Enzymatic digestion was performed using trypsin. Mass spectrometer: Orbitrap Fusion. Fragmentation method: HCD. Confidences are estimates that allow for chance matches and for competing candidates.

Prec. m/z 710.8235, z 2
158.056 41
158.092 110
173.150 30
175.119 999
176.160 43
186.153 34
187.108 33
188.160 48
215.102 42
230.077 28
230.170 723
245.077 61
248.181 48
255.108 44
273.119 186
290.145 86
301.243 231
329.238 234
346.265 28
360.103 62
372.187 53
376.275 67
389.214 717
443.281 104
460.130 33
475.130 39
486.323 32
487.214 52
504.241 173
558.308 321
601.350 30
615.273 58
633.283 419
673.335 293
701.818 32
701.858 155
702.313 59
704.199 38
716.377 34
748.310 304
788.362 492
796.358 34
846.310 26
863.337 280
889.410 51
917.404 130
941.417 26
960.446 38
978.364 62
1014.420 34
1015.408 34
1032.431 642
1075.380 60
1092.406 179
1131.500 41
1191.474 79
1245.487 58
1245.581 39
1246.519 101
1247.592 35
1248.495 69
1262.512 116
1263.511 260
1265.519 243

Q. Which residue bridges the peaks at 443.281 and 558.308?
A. Observed 115.027, residue mass 115.027, matched to aspartate (D).

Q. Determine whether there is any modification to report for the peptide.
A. Yes, list a TMT 6/10/11-plex tag on the N-terminus.

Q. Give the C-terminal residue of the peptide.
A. The residue is arginine (R).

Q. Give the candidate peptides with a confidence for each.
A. [TMT6plex]-VNDDDEDVDR
Certainty: 99%
Other candidates: none

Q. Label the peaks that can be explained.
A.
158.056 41 ?
158.092 110 y1-NH3
173.150 30 ?
175.119 999 y1
176.160 43 ?
186.153 34 ?
187.108 33 int. DV-CO
188.160 48 ?
215.102 42 int. DV
230.077 28 int. ND
230.170 723 tag ion
245.077 61 int. DE
248.181 48 ?
255.108 44 ?
273.119 186 y2-NH3
290.145 86 y2
301.243 231 a1
329.238 234 b1
346.265 28 ?
360.103 62 int. DDE
372.187 53 y3-NH3
376.275 67 ?
389.214 717 y3
443.281 104 b2
460.130 33 int. NDDD
475.130 39 int. DDDE
486.323 32 ?
487.214 52 y4-NH3
504.241 173 y4
558.308 321 b3
601.350 30 ?
615.273 58 y5-H2O
633.283 419 y5
673.335 293 b4
701.818 32 p-H2O^2+
701.858 155 ?
702.313 59 p-NH3^2+
704.199 38 ?
716.377 34 ?
748.310 304 y6
788.362 492 b5
796.358 34 ?
846.310 26 y7-NH3
863.337 280 y7
889.410 51 a6
917.404 130 b6
941.417 26 ?
960.446 38 ?
978.364 62 y8
1014.420 34 b7-H2O
1015.408 34 b7-NH3
1032.431 642 b7
1075.380 60 y9-NH3
1092.406 179 y9
1131.500 41 b8
1191.474 79 ?
1245.487 58 ?
1245.581 39 ?
1246.519 101 b9
1247.592 35 ?
1248.495 69 ?
1262.512 116 ?
1263.511 260 ?
1265.519 243 ?

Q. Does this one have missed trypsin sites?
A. Missed sites: 0.

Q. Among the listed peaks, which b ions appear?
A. b1, b2, b3, b4, b5, b6, b7, b8 and b9.

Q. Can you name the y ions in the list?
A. y1, y2, y3, y4, y5, y6, y7, y8 and y9.

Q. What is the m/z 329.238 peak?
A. The annotation at m/z 329.238 is b1, which stands for the first residue (V), charge 1+.